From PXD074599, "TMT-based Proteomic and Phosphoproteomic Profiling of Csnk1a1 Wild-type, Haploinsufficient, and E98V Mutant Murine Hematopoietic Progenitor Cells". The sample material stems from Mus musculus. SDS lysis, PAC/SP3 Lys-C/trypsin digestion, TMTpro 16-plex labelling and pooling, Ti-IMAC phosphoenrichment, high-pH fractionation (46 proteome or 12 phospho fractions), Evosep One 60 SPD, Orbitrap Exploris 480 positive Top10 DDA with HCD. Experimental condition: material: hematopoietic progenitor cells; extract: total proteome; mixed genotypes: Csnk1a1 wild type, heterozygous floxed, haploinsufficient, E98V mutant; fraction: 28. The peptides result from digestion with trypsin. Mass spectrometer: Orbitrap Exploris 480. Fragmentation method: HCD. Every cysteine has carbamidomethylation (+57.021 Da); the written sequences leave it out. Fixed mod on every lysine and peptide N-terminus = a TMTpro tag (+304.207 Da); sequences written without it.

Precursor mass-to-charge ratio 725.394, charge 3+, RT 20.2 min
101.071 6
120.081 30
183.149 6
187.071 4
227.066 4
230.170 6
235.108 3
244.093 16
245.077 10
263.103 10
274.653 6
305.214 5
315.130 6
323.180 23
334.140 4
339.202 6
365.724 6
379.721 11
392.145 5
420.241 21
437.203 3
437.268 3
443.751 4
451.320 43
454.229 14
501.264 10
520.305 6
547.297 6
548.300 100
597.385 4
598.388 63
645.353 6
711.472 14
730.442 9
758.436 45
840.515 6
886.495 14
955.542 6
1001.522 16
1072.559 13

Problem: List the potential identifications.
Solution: DQPLQDAFDELFK (prob. 0.99)

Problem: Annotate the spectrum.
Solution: 548.300 b2, 598.388 y2, 758.436 b4, 451.320 y1, 120.081 imm(F), 420.241 b1, 244.093 internal QD, 1001.522 b6, 886.495 b5, 711.472 y3, 454.229 internal PLQD, 1072.559 b7, 263.103 internal FD, 245.077 internal DE, 730.442 a4, 955.542 y5, 101.071 imm(Q), 315.130 internal QDA, 520.305 a2, 840.515 y4, 339.202 internal QPL, 645.353 b3, 392.145 internal FDE, 305.214 intact tag, 334.140 internal DAF, 227.066 internal DE-H2O, 187.071 internal DA, 235.108 internal FD-CO